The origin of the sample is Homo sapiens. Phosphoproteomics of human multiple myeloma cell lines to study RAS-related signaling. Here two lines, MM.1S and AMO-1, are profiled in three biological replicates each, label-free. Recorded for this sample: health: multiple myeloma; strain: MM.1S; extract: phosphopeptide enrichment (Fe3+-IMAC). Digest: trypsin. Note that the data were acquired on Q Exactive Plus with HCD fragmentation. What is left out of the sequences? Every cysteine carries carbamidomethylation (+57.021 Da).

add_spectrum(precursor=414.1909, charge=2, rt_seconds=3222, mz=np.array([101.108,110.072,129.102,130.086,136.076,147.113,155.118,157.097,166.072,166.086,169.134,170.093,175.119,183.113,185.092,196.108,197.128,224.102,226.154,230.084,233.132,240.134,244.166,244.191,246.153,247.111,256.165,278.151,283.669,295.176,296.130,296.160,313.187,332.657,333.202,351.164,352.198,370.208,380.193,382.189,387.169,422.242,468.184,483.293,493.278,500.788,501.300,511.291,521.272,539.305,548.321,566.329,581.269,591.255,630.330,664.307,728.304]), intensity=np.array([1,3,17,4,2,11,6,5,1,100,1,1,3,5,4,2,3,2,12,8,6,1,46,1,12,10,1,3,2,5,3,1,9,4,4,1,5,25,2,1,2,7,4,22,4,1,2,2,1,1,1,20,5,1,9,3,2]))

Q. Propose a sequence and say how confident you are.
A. VM[Oxidation]IGS[Phospho]PK, 99%

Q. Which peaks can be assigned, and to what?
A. immonium K (101.108) | y1-H2O+ (129.102) | y1-NH3+ (130.086) | y1+ (147.113) | b2-CH4SO+ (183.113) | y2-H2O+ (226.154) | y2+ (244.166) | b2+ (247.111) | y3-H3PO4+ (313.187) | y4-H3PO4+ (370.208) | parent-CH4SO++ (382.189) | y4+ (468.184) | y5-H3PO4+ (483.293) | y5+ (581.269) | y6-H3PO4+ (630.330) | y6-CH4SO+ (664.307) | y6+ (728.304)

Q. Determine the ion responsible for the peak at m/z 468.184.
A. The ion observed at m/z 468.184 is y4+. It represents the last 4 residues (GSPK), charge 1+.

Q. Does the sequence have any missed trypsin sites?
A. Missed cleavages: none.